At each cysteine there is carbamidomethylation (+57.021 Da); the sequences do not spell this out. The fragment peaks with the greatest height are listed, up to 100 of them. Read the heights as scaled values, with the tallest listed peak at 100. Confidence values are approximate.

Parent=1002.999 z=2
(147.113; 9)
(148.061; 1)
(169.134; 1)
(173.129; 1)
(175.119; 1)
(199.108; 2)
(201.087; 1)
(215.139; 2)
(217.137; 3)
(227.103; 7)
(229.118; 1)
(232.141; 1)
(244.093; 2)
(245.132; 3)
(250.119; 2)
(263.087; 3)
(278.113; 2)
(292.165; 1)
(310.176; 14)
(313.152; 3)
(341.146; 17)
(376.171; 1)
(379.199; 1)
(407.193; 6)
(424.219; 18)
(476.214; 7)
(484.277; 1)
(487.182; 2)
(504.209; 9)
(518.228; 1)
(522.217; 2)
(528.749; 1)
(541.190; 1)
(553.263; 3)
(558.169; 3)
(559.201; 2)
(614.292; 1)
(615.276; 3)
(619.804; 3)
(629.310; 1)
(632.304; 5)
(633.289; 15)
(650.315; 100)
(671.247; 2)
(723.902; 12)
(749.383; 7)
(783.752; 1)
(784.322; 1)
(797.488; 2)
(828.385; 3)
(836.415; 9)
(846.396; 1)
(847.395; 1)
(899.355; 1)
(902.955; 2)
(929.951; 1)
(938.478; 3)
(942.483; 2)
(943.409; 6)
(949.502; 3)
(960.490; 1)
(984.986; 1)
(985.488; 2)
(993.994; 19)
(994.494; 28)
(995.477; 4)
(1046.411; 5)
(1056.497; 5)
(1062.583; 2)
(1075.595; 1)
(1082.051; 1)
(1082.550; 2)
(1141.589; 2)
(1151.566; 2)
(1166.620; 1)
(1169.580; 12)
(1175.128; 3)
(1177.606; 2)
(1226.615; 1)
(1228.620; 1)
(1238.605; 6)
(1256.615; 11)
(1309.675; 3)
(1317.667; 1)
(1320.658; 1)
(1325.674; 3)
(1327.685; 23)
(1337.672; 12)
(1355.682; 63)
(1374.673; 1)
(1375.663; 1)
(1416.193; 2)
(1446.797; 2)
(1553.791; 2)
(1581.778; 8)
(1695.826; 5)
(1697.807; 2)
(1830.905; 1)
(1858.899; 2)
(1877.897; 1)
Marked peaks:
  147.113 y1 +K
  310.176 y2 +Y
  424.219 y3 +N
  553.263 y4 +E
  650.315 y5 +P
  749.383 y6 +V
  836.415 y7 +S
  949.502 y8 +L
  1062.583 y9 +L
  1177.606 y10 +D
  1446.797 y12 +LR
  723.902 y12(2+)
  902.955 y15(2+) +END
  938.478 y16(2+) +A
  201.087 b2 +EA
  559.201 b5 +END
  828.385 b7 +LR
  943.409 b8 +D
  1056.497 b9 +L
  528.749 b9(2+)
  1169.580 b10 +L
  1256.615 b11 +S
  1355.682 b12 +V
  1581.778 b14 +PE
  1695.826 b15 +N
  1858.899 b16 +Y
  929.951 b16(2+)
  292.165 y2-18
  407.193 y3-17
  632.304 y5-18
  633.289 y5-17
  541.190 b5-18
  1151.566 b10-18
  1238.605 b11-18
  619.804 b11-18(2+)
  1337.672 b12-18
  1141.589 a10
  1228.620 a11
  1327.685 a12
  1553.791 a14
  1830.905 a16
  993.994 parent-18(2+)
  994.494 parent-17(2+)
  199.108 internal PE-28
  227.103 internal PE
  229.118 internal DL
  244.093 internal EN
  250.119 internal NY-28
  278.113 internal NY
  341.146 internal PEN
  504.209 internal PENY
Interpretation: EAENDLRDLLSVPENYK
Match confidence: high
Other contenders: -
Modified residues: none
Calculated mass: 2003.9800 Da
Bonds covered: 13 of 16
Protein match: Phosphoserine aminotransferase (serC, Q7N6D6)
Neutral mass: 2003.983 Da

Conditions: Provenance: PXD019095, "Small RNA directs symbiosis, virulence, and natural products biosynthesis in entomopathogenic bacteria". The sample comes from Photorhabdus laumondii. Digest: trypsin. Note that the instrument was Q Exactive.